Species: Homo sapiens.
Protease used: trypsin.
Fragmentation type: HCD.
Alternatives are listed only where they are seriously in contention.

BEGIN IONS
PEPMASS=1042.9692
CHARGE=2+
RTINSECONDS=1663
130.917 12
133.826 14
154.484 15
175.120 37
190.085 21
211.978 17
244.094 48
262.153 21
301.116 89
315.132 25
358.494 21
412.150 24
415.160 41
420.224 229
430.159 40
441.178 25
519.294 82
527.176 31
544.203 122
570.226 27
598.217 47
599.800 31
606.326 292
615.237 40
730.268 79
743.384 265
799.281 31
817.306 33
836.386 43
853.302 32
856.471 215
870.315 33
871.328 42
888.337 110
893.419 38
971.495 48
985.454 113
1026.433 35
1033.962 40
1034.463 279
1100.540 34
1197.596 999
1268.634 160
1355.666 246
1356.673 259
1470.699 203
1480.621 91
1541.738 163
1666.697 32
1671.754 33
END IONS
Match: DGQNEADSAPEDLHSVGTSR
Est. probability: 99%
Modified residues: none | Molecular formula: C82H129N27O37 | Monoisotopic mass: 2083.9043 Da | Error: +9.4 ppm | Species: Homo sapiens | Observed mass: 2083.924 Da | Stretches of unproven order: G2-Q3, G17-T18
Annotated peaks: [(1197.596, "y11+"), (606.326, "y6+"), (1034.463, "precursor-NH3++"), (743.384, "y7+"), (1356.673, "y13+ iso1"), (1355.666, "y13+"), (420.224, "y4+"), (856.471, "y8+"), (1470.699, "y14+"), (1541.738, "y15+"), (1268.634, "y12+"), (544.203, "b5+"), (985.454, "y19++"), (888.337, "b9+"), (301.116, "b3+"), (519.294, "y5+"), (730.268, "b7+"), (971.495, "y9+"), (244.094, "int NE"), (598.217, "b6-NH3+"), (415.160, "b4+"), (1033.962, "precursor-H2O++"), (430.159, "int NEAD"), (615.237, "b6+"), (175.120, "y1+"), (1100.540, "y10+"), (817.306, "b8+"), (527.176, "b5-NH3+"), (315.132, "int NEA"), (262.153, "y2+")]